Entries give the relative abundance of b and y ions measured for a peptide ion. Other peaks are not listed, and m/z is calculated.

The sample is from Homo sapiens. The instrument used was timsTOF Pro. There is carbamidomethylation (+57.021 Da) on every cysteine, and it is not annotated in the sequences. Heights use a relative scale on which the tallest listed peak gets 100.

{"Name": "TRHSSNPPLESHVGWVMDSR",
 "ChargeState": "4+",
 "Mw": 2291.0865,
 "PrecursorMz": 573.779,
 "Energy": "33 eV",
 "data": [[508.218,100,"y4"],[756.867,77,"y13²⁺"],[395.215,76,"b3"],[683.322,74,"b6"],[850.388,61,"y7"],[543.761,52,"y9²⁺"],[793.366,39,"y6"],[607.287,33,"y5"],[569.279,25,"b5"],[805.393,16,"y14²⁺"]]}

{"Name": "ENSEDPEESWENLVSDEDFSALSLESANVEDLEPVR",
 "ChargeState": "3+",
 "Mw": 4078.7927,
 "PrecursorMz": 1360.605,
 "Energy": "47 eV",
 "data": [[871.452,100,"y16²⁺"],[779.391,91,"y14²⁺"],[735.875,88,"y13²⁺"],[613.367,85,"y5"],[1211.566,74,"y22²⁺"],[371.240,73,"y3"],[930.332,72,"b8"],[575.194,69,"b5"],[1658.682,62,"b14"],[988.502,61,"y18²⁺"],[857.436,56,"y7"],[1070.548,51,"y9"],[500.283,50,"y4"],[1557.776,50,"y14"],[1203.444,41,"b10"],[728.394,29,"y6"],[1559.613,22,"b13"],[1575.741,9,"y28²⁺"],[1261.101,7,"y23²⁺"]]}

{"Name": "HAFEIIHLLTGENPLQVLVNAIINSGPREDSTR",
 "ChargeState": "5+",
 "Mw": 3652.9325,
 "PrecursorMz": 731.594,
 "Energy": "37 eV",
 "data": [[738.386,100,"b13²⁺"],[814.921,59,"y15²⁺"],[843.454,55,"b15²⁺"],[424.724,42,"b7²⁺"],[616.305,42,"y11²⁺"],[672.847,41,"y12²⁺"],[616.843,39,"b11²⁺"],[598.298,38,"b5"],[537.808,37,"b9²⁺"],[985.027,37,"y18²⁺"],[848.441,36,"b7"],[481.266,32,"b8²⁺"],[588.332,32,"b10²⁺"],[765.387,31,"y14²⁺"],[681.364,30,"b12²⁺"],[920.997,29,"y17²⁺"],[786.912,27,"b14²⁺"],[907.483,25,"b16²⁺"],[1074.609,25,"b9"],[1004.476,24,"y9"],[485.214,23,"b4"],[871.463,23,"y16²⁺"],[711.382,23,"b6"],[708.365,22,"y13²⁺"],[363.199,20,"y3"],[961.525,20,"b8"],[1231.603,15,"y11"]]}

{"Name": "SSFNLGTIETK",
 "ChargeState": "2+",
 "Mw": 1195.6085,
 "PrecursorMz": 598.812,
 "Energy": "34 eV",
 "data": [[549.267,100,"b5"],[436.183,92,"b4"],[875.483,88,"y8"],[591.335,76,"y5"],[322.140,75,"b3"],[1022.552,73,"y9"],[648.356,71,"y6"],[377.203,66,"y3"],[1109.584,57,"y10"],[490.287,56,"y4"],[761.440,44,"y7"]]}

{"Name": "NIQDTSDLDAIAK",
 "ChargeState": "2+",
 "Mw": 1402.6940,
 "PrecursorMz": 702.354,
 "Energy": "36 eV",
 "data": [[933.489,100,"y9"],[356.193,84,"b3"],[402.271,81,"y4"],[832.441,74,"y8"],[745.409,73,"y7"],[1048.516,64,"y10"],[331.234,59,"y3"],[471.220,58,"b4"],[517.298,56,"y5"],[1176.574,55,"y11"]]}

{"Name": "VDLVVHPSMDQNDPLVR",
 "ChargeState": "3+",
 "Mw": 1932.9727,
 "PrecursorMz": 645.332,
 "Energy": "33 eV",
 "data": [[860.446,100,"y15²⁺"],[917.959,61,"y16²⁺"],[636.306,50,"y11²⁺"],[713.394,43,"y6"],[754.370,37,"y13²⁺"],[484.324,34,"y4"],[427.255,32,"b4"],[328.187,30,"b3"],[841.453,29,"y7"]]}

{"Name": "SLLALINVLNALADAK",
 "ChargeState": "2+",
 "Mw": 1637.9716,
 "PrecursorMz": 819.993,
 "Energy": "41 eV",
 "data": [[385.245,100,"b4"],[1051.651,55,"b10"],[1141.658,52,"y11"],[498.329,49,"b5"],[404.214,41,"y4"],[815.462,40,"y8"],[824.524,30,"b8"],[1254.742,25,"y12"],[702.378,24,"y7"],[1028.573,15,"y10"],[914.531,13,"y9"]]}

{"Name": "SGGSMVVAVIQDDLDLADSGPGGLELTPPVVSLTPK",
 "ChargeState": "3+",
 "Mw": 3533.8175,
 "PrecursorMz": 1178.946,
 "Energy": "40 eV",
 "data": [[618.292,100,"b7"],[874.993,93,"y18²⁺"],[689.329,76,"b8"],[968.025,75,"y20²⁺"],[788.397,72,"b9"],[831.477,71,"y17²⁺"],[937.572,69,"y9"],[469.289,68,"y9²⁺"],[345.213,66,"y3"],[1253.650,66,"y25²⁺"],[1393.830,58,"y13"],[802.967,54,"y16²⁺"],[1280.746,40,"y12"],[932.507,39,"y19²⁺"],[1671.826,39,"b17"],[1038.619,39,"y10"],[545.329,34,"y5"],[901.481,34,"b10"],[1374.221,33,"y27²⁺"],[519.223,32,"b6"],[1151.703,31,"y11"]]}